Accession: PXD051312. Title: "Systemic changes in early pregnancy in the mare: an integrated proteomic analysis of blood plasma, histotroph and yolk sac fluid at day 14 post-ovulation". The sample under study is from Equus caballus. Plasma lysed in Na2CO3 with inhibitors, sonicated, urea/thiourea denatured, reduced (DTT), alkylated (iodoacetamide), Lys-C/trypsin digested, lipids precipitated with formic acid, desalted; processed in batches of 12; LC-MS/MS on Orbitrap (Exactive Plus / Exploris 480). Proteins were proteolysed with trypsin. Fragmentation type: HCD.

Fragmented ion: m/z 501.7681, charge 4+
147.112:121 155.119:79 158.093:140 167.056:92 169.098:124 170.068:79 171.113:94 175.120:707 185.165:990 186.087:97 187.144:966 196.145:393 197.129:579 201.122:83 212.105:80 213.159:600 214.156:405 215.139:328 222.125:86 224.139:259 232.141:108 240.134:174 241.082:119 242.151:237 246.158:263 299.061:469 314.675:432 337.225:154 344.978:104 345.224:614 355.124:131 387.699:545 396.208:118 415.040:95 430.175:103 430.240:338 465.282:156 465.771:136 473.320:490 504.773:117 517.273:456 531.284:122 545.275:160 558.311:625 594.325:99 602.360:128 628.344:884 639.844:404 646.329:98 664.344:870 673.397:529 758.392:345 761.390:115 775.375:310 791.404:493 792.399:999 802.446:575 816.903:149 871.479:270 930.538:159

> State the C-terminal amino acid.
R = arginine.

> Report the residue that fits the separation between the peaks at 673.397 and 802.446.
Observed difference: 129.049. Matching residue: glutamate (E). Residue mass: 129.043.

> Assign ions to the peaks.
y1-NH3 = 158.093; y1 = 175.120; a2 = 214.156; b2-H2O = 224.139; b2 = 242.151; y2 = 246.158; b3-H2O = 337.225; y3 = 345.224; b4-H2O = 465.282; y8(2+) = 465.771; y4 = 473.320; y10(2+) = 558.311; b5-H2O = 594.325; y5 = 602.360; y11(2+) = 639.844; y6 = 673.397; y13(2+) = 761.390; y7 = 802.446; y14-NH3(2+) = 816.903; y8 = 930.538

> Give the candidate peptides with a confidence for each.
QILQENYGQKEAEKVAR, probability 99%

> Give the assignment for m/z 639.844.
m/z 639.844 is identified as y11(2+), representing the last 11 residues (YGQKEAEKVAR), charge 2+.

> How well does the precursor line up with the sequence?
m/z (calc) = 501.7682; error = -0.2 ppm.